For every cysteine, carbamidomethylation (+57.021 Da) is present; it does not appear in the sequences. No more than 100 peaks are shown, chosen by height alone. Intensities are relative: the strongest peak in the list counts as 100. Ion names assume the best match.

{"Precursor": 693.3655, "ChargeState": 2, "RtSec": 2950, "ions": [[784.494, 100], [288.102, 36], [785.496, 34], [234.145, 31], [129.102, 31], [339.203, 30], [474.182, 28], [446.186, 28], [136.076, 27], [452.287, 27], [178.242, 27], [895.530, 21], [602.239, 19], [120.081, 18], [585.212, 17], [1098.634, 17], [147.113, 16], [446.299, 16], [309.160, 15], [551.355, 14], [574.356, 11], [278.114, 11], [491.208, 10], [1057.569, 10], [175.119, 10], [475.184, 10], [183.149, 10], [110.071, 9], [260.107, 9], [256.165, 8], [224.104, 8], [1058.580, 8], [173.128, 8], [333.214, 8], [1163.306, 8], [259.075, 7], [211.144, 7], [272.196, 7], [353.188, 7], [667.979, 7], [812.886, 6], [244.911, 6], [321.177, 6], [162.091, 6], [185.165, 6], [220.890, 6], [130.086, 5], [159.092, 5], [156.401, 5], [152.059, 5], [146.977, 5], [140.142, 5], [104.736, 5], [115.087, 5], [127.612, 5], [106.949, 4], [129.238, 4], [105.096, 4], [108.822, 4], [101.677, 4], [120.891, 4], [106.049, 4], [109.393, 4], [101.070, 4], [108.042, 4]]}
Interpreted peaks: 147.113 [y1+], 234.145 [y2+], 333.214 [y3+], 446.299 [y4+], 574.356 [y5+], 784.494 [y7+], 1098.634 [y9+], 288.102 [b2+], 474.182 [b3+], 602.239 [b4+], 129.102 [y1-H2O+], 130.086 [y1-NH3+], 895.530 [y8-NH3+], 585.212 [b4-NH3+], 260.107 [a2+], 446.186 [a3+], 183.149 [internal PI-CO], 211.144 [internal PI], 339.203 [internal QPI], 452.287 [internal PIQL], 551.355 [internal PIQLV], 101.070 [Q immonium], 159.092 [W immonium], 475.184 [b3+ 13C], 785.496 [y7+ 13C]
Candidate sequences:
* [+42.0106]-MNWQPIQLVSK	0.85
Molecular formula: C63H100N16O17S
Calculated monoisotopic mass: 1384.7173 Da
Precursor mass error: -0.6 ppm
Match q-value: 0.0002

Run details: The analysed material came from Prevotella intermedia ATCC 25611 = DSM 20706. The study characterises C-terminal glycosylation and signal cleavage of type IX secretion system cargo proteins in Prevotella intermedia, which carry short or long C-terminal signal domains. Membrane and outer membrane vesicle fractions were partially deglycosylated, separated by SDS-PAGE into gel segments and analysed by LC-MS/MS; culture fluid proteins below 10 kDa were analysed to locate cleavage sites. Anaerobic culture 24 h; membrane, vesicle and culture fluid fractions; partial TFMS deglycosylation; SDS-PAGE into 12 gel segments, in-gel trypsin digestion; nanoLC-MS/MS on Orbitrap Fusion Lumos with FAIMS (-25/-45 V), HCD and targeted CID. The sample: strain: ATCC 25611; medium: brain-heart infusion and tryptic soy broth with hemin, vitamin K and cysteine; time: 24 h growth. Protein cleavage by trypsin. The mass spectrometer used for acquisition was Orbitrap Fusion Lumos.